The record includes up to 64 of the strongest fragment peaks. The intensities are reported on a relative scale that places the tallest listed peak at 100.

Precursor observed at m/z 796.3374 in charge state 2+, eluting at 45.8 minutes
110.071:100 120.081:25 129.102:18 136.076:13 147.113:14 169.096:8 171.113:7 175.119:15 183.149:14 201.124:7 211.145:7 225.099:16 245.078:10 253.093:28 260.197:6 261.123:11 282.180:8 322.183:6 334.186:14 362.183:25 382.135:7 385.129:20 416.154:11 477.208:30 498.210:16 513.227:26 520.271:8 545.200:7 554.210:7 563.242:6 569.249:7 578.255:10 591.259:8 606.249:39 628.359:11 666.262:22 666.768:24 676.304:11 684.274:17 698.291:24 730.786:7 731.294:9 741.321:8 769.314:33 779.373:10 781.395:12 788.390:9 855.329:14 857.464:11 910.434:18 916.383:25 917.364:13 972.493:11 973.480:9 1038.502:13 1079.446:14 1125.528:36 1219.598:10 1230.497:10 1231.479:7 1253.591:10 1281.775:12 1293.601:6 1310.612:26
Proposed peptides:
1. [Gln->pyro-Glu]-QLHDEYFYHDEL (prob. 0.99)
Formula: C74H94N16O24 | Theoretical neutral mass: 1590.6627 Da | Precursor error: -1.5 ppm | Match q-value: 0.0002 | From protein: Reticulocalbin-2 (RCN2, Q0VCQ9) | Residues: 306-317 | Species: Bos taurus | Order not shown by the fragments: Q1-L2, H9-D10
Assigned peaks: 110.071: immonium H, 120.081: immonium F, 136.076: immonium Y, 225.099: int(HD-28), 245.078: int(DE), 253.093: int(HD), 334.186: a(3), 362.183: b(3), 382.135: int(HDE), 416.154: int(YHD), 477.208: b(4), 513.227: y(4), 545.200: int(HDEY), 578.255: a(5), 606.249: b(5), 666.262: b(10)^2, 666.768: b(10)^2+i, 676.304: y(5), 684.274: y(10)^2, 730.786: b(11)^2, 731.294: b(11)^2+i, 741.321: a(6), 769.314: b(6), 916.383: b(7), 1079.446: b(8), 1230.497: y(9)

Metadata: This one is from Bos taurus. Sample details: strain: Holstein; material: rumen epithelium. Digest: trypsin. Peptides were fragmented with HCD and the spectra were recorded on Q Exactive HF.